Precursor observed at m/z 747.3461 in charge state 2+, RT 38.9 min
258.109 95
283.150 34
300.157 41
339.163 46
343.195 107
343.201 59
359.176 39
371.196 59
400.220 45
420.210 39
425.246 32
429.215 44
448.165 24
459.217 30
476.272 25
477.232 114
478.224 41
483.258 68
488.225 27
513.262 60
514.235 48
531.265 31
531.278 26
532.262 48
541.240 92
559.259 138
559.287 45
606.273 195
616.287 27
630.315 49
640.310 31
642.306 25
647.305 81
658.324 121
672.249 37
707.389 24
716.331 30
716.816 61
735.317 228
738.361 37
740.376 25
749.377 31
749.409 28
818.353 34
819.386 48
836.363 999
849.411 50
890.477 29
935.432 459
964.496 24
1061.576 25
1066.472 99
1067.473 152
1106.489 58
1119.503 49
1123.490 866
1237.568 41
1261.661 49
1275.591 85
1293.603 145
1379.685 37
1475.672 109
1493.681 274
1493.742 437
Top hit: AEGLGMVTEEGSGEK
Estimated confidence: 99%
Bonds covered: 10 of 14
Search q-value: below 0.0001
Source protein: Ryanodine receptor 2 (RYR2, Q92736)
Protein's organism: Homo sapiens
Stretches of unproven order: A1-E2, S12-K15
Assignments: 258.109 = b3 | 300.157 = EGL internal | 343.201 = a4 | 359.176 = GLGM internal | 371.196 = b4 | 420.210 = y4 | 459.217 = y5-H2O | 477.232 = y5 | 541.240 = b6-H2O | 559.259 = b6 | 606.273 = y6 | 640.310 = b7-H2O | 647.305 = y13 2+ | 658.324 = b7 | 735.317 = y7 | 818.353 = y8-H2O | 836.363 = y8 | 935.432 = y9 | 1066.472 = y10 | 1123.490 = y11 | 1275.591 = y13-H2O | 1293.603 = y13 | 1493.681 = precursor

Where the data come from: The material is from Homo sapiens. Proteolysis was carried out with trypsin. Spectrometer: timsTOF Pro.